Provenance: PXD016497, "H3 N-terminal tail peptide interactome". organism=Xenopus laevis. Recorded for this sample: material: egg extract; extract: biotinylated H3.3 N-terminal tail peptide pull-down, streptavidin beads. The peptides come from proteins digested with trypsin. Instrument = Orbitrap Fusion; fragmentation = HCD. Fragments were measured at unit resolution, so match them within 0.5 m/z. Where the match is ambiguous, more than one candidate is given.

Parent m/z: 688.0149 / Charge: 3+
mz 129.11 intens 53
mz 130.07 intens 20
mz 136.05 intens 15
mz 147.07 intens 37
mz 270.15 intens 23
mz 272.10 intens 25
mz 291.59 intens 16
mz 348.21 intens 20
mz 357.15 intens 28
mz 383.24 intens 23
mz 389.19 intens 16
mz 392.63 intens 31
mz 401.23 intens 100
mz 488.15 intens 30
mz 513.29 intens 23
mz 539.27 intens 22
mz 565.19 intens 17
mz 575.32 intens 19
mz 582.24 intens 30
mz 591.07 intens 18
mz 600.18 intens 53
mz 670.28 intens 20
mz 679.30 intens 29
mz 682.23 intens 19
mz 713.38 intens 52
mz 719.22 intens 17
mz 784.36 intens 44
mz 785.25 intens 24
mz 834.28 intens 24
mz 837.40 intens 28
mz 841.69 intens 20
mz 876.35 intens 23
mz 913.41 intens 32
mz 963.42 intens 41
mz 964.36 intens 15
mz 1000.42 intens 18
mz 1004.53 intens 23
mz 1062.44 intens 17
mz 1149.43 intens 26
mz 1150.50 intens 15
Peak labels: 129.11 is a(1) | 147.07 is y(1) | 272.10 is b(2) | 357.15 is b(7)²⁺ | 389.19 is y(3) | 392.63 is b(8)²⁺ | 488.15 is y(13)³⁺ | 513.29 is b(5) | 575.32 is y(10)²⁺ | 582.24 is b(6)-H2O | 600.18 is b(6) | 682.23 is p-H2O³⁺ | 713.38 is b(7) | 719.22 is y(6) | 784.36 is b(8) | 785.25 is b(8) M+1 | 834.28 is y(7) | 837.40 is b(16)²⁺ | 913.41 is b(9) | 963.42 is y(8) | 964.36 is y(8) M+1 | 1000.42 is b(10) | 1062.44 is y(9) | 1149.43 is y(10) | 1150.50 is y(10) M+1
First choice: RDAAVSLAESVEDKSDLEK
Estimated probability: 0.99
Modified residues: none | Elemental formula: C85H144N24O35 | Calculated monoisotopic mass: 2061.0226 Da | Precursor error: +0.1 ppm | Explained intensity: 65% | Source protein: Ran GTPase-activating protein 1 (rangap1.L, Q7ZY43) | Residues: 307-325 | Species: Xenopus laevis | Neutral mass: 2061.023 Da | Residues the ladder does not order: R1-D2, A3-V5, K14-D16, L17-E18